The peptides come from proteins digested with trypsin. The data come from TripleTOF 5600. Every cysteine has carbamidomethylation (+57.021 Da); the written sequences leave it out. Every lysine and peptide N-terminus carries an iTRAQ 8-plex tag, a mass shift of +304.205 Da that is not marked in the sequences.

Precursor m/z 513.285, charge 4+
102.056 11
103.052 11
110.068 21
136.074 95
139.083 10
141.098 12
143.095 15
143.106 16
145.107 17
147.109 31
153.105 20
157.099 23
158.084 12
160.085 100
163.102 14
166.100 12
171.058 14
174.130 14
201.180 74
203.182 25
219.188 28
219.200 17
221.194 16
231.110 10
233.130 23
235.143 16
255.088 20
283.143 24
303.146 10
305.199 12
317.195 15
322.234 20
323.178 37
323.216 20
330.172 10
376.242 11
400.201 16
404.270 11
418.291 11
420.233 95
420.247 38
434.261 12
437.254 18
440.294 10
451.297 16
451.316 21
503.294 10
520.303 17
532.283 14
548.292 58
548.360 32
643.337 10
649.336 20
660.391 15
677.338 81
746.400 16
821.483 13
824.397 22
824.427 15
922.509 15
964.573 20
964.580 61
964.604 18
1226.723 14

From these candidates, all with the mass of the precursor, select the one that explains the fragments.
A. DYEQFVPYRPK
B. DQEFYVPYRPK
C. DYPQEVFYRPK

Final answer: B, DQEFYVPYRPK.

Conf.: confident
Annotated peaks:
136.074	Y immonium
420.233	b1
434.261	y4^2
451.316	y1
520.303	a2
548.292	b2
548.360	y2
649.336	a3
677.338	b3
824.397	b4
964.580	y5
1226.723	y7